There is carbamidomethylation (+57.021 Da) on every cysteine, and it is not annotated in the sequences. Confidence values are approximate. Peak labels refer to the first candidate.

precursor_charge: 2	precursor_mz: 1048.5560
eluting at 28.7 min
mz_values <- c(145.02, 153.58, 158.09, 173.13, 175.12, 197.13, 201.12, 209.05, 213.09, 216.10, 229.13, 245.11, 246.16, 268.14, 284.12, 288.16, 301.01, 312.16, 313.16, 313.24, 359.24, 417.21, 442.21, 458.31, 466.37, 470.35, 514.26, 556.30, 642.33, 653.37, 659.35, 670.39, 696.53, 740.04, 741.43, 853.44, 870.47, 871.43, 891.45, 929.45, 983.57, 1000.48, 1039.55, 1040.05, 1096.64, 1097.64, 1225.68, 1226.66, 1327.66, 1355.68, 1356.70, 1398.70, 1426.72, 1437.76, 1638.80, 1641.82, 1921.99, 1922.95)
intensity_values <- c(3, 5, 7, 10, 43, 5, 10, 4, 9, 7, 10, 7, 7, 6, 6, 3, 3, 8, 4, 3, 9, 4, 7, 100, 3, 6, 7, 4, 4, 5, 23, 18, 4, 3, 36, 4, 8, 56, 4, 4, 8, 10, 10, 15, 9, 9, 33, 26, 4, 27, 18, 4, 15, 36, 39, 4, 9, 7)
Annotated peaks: {"y1": 175.12, "y2": 246.16, "y3": 359.24, "y4": 458.31, "y6": 670.39, "y7": 741.43, "y8": 870.47, "y9": 983.57, "y10": 1096.64, "y11": 1225.68, "y13": 1437.76, "b2": 201.12, "b3": 288.16, "b6": 659.35, "b8": 871.43, "b9": 1000.48, "b12": 1355.68, "b13": 1426.72, "b15": 1638.80, "b18": 1921.99, "y1-NH3": 158.09, "y2-NH3": 229.13, "y5-NH3": 556.30, "y6-NH3": 653.37, "y8-NH3": 853.44, "b6-NH3": 642.33, "a2": 173.13, "p-H2O 2+": 1039.55, "p-NH3 2+": 1040.05, "PD internal": 213.09, "SQ internal": 216.10, "APD internal": 284.12, "PDV internal": 312.16, "y10 13C": 1097.64}
Best hit: SLSSQRPDELLEAPDVLAR
Reliability: 99%
Mods: none; Mass error: +3.1 ppm; Cleavages seen: 13 of 18; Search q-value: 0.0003; Protein: Lipoprotein (NITMOv2_1444, A0A0K2GA76); Protein positions: 103-121; Order not shown by the fragments: S1-L2, S4-R6, P7-D8, P14-D15

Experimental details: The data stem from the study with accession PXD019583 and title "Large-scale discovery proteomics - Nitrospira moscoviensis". The sample was prepared from Nitrospira moscoviensis. Sample details: strain: M-1; genome: NZ_CP011801.1; material: cells; medium: NOB mineral salts medium with nitrite; setting: membrane bioreactor, steady state; extract: membrane protein fraction (DDM solubilised). The proteins underwent trypsin digestion. The instrument was Q Exactive.